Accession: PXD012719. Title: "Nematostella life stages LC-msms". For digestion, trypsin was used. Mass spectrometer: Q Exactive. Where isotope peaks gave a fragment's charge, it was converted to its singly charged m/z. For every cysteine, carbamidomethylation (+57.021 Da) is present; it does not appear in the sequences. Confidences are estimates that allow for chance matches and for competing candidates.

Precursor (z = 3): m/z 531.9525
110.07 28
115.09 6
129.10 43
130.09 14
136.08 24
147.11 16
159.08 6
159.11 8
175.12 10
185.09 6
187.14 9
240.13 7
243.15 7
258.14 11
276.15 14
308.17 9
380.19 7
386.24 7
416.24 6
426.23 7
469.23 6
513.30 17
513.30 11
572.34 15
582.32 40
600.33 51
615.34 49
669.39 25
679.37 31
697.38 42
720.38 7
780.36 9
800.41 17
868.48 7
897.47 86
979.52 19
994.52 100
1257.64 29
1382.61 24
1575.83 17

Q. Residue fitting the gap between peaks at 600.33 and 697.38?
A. The spacing of 97.05 matches proline (P), whose residue mass is 97.05.

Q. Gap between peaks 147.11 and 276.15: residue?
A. The peaks are 129.04 apart, matching glutamate (E) with residue mass 129.04.

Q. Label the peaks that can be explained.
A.
y9 994.52
y8 897.47
b5 600.33
y5 615.34
y1-H2O 129.10
b6 697.38
b5-H2O 582.32
b6-H2O 679.37
a6 669.39
b9 979.52
y7 800.41
b4 513.30
y1 147.11
a5 572.34
y2 276.15
y1-NH3 130.09
y2-H2O 258.14
y5++ 308.17
internal PPGQ 380.19
b8++ 426.23
internal PS 185.09
internal PLEE 469.23
b3 416.24

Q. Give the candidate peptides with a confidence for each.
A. RKMPSPPGQPLEEK, 0.99

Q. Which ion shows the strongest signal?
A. m/z 994.52: y9, the last 9 residues (PPGQPLEEK), charge 1+.

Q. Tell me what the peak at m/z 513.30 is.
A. The ion b4 accounts for m/z 513.30: the first 4 residues (RKMP), charge 1+.

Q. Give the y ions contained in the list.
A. y1, y2, y5, y7, y8 and y9.

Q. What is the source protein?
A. Uncharacterized protein (NEMVEDRAFT_v1g243058, A7S5T2), residues 313 to 326 (not unique: other genes encoding it, 2).